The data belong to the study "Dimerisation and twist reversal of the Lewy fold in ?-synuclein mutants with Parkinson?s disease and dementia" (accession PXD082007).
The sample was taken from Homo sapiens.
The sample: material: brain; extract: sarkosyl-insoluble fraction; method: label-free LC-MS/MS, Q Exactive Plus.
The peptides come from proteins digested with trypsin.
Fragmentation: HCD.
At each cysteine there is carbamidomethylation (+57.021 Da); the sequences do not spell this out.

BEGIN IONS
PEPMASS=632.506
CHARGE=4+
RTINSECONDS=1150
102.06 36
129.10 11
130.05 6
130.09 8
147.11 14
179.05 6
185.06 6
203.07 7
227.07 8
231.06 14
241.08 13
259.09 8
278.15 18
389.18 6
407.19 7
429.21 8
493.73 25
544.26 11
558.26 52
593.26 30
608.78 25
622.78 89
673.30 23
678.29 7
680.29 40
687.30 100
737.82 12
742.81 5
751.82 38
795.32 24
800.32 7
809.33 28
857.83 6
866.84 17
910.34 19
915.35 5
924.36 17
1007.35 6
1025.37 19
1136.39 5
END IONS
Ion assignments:
y1 +K	147.11
y2 +M	278.15
y3 +E	407.19
y5 +GE	593.26
y6 +S	680.29
y7 +D	795.32
y8 +D	910.34
y9 +D	1025.37
b8^2	429.21
b9^2 +E	493.73
b10^2 +E	558.26
b11^2 +E	622.78
b12^2 +E	687.30
b13^2 +E	751.82
b14^2 +D	809.33
b15^2 +D	866.84
b16^2 +D	924.36
y1-H2O	129.10
y1-NH3	130.09
y3-H2O	389.18
y9-H2O	1007.35
y10-H2O	1136.39
b12-H2O^2	678.29
b13-H2O^2	742.81
b14-H2O^2	800.32
b15-H2O^2	857.83
b16-H2O^2	915.35
internal DS-H2O	185.06
internal DS	203.07
internal DD	231.06
internal EE-H2O	241.08
internal EE	259.09
imm(E)	102.06
Peptide call: ASRRGAEEEEEEEDDDSGEEMK, 99%
Modified residues: none; Formula: C96H151N29O49S; Bonds covered: 13 of 21; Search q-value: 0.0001; From protein: Dematin (DMTN, Q08495); Organism: Homo sapiens; Precursor neutral mass: 2525.995 Da